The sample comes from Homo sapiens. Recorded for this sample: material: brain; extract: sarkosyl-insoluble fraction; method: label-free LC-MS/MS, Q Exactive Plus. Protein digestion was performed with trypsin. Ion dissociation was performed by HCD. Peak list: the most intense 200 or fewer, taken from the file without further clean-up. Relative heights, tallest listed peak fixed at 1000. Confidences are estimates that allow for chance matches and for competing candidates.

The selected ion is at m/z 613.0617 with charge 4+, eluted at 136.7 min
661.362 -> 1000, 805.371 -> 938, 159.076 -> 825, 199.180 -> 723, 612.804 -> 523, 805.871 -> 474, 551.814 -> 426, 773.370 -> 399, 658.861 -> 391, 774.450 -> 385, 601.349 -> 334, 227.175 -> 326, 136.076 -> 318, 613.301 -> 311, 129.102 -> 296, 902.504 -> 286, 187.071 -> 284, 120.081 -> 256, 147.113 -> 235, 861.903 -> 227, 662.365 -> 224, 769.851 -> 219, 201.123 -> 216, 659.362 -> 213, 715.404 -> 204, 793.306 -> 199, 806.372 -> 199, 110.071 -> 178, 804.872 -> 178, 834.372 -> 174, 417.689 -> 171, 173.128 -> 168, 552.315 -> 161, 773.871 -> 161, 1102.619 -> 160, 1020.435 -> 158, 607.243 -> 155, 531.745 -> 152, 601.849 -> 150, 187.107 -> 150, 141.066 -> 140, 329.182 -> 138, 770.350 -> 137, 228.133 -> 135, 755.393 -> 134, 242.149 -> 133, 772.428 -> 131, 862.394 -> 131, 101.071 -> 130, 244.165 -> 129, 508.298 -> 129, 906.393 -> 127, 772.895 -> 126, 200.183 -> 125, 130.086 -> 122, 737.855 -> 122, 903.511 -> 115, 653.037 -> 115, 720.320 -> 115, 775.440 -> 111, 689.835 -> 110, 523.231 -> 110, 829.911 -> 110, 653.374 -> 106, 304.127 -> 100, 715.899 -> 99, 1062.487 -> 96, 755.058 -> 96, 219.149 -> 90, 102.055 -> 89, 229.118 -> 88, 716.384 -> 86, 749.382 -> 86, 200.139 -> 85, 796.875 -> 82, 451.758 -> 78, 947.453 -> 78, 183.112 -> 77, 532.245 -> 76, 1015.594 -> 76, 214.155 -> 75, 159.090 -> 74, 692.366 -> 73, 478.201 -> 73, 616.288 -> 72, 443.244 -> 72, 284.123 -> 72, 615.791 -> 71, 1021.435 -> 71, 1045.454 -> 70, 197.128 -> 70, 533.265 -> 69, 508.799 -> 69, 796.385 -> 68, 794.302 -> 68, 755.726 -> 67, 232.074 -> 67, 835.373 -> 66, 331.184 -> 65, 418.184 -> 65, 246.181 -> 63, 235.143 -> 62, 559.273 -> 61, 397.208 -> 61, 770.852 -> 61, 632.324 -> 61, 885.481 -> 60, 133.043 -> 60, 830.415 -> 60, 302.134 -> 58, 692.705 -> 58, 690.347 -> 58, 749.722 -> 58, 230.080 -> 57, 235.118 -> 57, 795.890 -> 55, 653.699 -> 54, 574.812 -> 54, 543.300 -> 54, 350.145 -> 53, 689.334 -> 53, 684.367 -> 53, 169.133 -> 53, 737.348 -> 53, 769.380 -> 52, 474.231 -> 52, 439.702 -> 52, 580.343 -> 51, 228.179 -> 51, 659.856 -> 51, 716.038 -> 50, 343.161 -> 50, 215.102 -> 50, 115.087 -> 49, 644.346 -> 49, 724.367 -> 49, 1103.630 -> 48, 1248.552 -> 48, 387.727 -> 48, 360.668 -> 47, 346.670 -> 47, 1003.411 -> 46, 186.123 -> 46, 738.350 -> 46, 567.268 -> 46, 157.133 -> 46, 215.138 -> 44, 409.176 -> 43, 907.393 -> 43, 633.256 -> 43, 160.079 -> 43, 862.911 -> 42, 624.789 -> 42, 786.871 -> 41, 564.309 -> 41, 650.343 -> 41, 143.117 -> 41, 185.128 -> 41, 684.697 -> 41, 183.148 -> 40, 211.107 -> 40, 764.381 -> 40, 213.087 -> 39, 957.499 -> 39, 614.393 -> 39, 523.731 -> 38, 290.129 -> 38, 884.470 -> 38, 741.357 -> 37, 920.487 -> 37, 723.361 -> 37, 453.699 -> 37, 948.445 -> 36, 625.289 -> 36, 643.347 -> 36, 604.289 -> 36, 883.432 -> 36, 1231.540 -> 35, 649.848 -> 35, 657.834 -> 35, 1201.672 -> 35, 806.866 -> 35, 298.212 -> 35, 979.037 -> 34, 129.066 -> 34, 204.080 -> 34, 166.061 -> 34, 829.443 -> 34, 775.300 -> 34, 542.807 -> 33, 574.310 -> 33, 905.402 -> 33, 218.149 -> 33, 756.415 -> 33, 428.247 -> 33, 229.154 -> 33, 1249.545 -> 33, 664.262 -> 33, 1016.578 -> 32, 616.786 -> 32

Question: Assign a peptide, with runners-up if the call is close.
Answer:
#1 DAPDHQELNLDVSLQLPSRSSK 99%

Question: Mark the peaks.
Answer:
147.113	y1
564.309	y5
661.362	y6
331.184	y6^2
774.450	y7
387.727	y7^2
902.504	y8
451.758	y8^2
1015.594	y9
508.298	y9^2
1102.619	y10
551.814	y10^2
601.349	y11^2
658.861	y12^2
715.404	y13^2
772.428	y14^2
684.367	y18^3
755.058	y20^3
187.071	b2
284.123	b3
664.262	b6
793.306	b7
906.393	b8
453.699	b8^2
1020.435	b9
567.268	b10^2
1248.552	b11
129.102	y1-18
130.086	y1-17
643.347	y6-18
885.481	y8-17
443.244	y8-17^2
542.807	y10-18^2
543.300	y10-17^2
650.343	y12-17^2
775.300	b7-18
1003.411	b9-17
159.076	a2
302.134	internal-DVS
329.182	internal-SLQ
343.161	internal-NLD
350.145	internal-PDH
428.247	internal-VSLQ
478.201	internal-PDHQ
607.243	internal-PDHQE
101.071	Q immonium
102.055	E immonium
110.071	H immonium
160.079	a2 M+1
508.799	y9^2 M+1
552.315	y10^2 M+1
601.849	y11^2 M+1
659.362	y12^2 M+1
662.365	y6 M+1
684.697	y18^3 M+1
715.899	y13^2 M+1
755.393	y20^3 M+1
755.726	y20^3 M+2
903.511	y8 M+1
907.393	b8 M+1
1021.435	b9 M+1
1103.630	y10 M+1
1249.545	b11 M+1

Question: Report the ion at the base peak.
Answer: Identity of m/z 661.362: y6 - the last 6 residues (PSRSSK), charge 1+.

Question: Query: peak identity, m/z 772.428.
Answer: Identity of m/z 772.428: y14^2 - the last 14 residues (NLDVSLQLPSRSSK), charge 2+.